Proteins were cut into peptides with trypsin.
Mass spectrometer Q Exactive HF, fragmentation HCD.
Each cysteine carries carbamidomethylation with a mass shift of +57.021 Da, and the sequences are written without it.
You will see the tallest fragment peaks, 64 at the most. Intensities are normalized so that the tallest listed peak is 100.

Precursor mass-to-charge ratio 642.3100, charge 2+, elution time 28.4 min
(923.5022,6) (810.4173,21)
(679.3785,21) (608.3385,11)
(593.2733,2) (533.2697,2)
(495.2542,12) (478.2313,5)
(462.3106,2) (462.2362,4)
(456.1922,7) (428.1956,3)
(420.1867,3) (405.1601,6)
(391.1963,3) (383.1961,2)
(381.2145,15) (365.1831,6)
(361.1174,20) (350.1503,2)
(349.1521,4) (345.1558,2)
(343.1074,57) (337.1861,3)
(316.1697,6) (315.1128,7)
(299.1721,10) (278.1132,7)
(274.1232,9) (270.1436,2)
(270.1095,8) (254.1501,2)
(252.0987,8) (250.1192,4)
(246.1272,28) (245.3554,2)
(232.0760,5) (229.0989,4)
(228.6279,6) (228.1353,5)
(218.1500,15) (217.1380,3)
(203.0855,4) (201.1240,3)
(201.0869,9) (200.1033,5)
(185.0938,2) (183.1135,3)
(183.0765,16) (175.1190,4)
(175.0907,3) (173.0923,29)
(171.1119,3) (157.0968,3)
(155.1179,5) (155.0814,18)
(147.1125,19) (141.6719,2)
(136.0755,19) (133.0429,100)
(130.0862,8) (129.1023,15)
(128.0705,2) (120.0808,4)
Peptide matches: {"EACLMAINYAK": "99%"}
Modifications: only the fixed ones
Formula: C55H90N14O17S2
Calculated mass: 1282.6050 Da
Error: +0.4 ppm
Cleavages seen: 9 of 10
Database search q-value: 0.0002
Observed mass: 1282.605 Da
Residues the ladder does not order: E1-A2
Fragment annotation:
(923.5022,6)(y8) (810.4173,21)(y7)
(679.3785,21)(y6) (608.3385,11)(y5)
(593.2733,2)(?) (533.2697,2)(?)
(495.2542,12)(y4) (478.2313,5)(y4-17)
(462.3106,2)(?) (462.2362,4)(AINY internal)
(456.1922,7)(b4-18) (428.1956,3)(?)
(420.1867,3)(?) (405.1601,6)(CLM internal)
(391.1963,3)(INY internal) (383.1961,2)(?)
(381.2145,15)(y3) (365.1831,6)(?)
(361.1174,20)(b3) (350.1503,2)(?)
(349.1521,4)(NYA internal) (345.1558,2)(?)
(343.1074,57)(b3-18) (337.1861,3)(?)
(316.1697,6)(LMA internal) (315.1128,7)(?)
(299.1721,10)(AIN internal) (278.1132,7)(NY internal)
(274.1232,9)(CL internal) (270.1436,2)(?)
(270.1095,8)(?) (254.1501,2)(?)
(252.0987,8)(?) (250.1192,4)(NY-28 internal)
(246.1272,28)(CL-28 internal) (245.3554,2)(?)
(232.0760,5)(AC internal) (229.0989,4)(?)
(228.6279,6)(?) (228.1353,5)(IN internal)
(218.1500,15)(y2) (217.1380,3)(?)
(203.0855,4)(MA internal) (201.1240,3)(y2-17)
(201.0869,9)(b2) (200.1033,5)(?)
(185.0938,2)(?) (183.1135,3)(?)
(183.0765,16)(b2-18) (175.1190,4)(?)
(175.0907,3)(MA-28 internal) (173.0923,29)(a2)
(171.1119,3)(?) (157.0968,3)(?)
(155.1179,5)(?) (155.0814,18)(?)
(147.1125,19)(y1) (141.6719,2)(?)
(136.0755,19)(imm Y) (133.0429,100)(imm C(cam))
(130.0862,8)(y1-17) (129.1023,15)(y1-18)
(128.0705,2)(?) (120.0808,4)(?)